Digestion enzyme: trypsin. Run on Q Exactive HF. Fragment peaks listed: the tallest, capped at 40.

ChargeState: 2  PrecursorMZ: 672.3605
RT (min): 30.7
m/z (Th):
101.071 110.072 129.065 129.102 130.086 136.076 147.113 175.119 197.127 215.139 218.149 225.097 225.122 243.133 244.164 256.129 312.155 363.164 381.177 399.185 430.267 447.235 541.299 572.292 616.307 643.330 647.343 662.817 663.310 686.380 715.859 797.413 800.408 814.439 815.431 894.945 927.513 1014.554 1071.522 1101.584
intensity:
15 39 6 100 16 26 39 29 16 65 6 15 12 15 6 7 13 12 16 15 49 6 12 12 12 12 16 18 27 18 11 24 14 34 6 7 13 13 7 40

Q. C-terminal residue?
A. Lysine (K).

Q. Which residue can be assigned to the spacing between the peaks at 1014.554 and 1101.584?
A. Here the gap is 87.030, a match for serine (S) with its residue mass of 87.032.

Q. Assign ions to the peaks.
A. 147.11: y1, 430.27: y4, 686.38: y6, 814.44: y7, 1014.55: y9, 1101.58: y10, 243.13: b2, 129.10: y1-H2O, 130.09: y1-NH3, 541.30: y5-NH3, 797.41: y7-NH3, 225.12: b2-H2O, 312.16: b3-H2O, 399.19: b4-H2O, 215.14: a2, 101.07: immonium Q

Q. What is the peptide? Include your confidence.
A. EISSIQQQPSVK
Reliability: very high
Other possibilities: none

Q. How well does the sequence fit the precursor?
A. By calculation the m/z is 672.3619, which means an error of -2.1 ppm.

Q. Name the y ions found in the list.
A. y1, y4, y6, y7, y9 and y10.

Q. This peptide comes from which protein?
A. Uncharacterized protein (A0A7M7IPD2), residues 2699 to 2710; number of other genes with the same peptide: 8.

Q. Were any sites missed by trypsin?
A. No missed sites.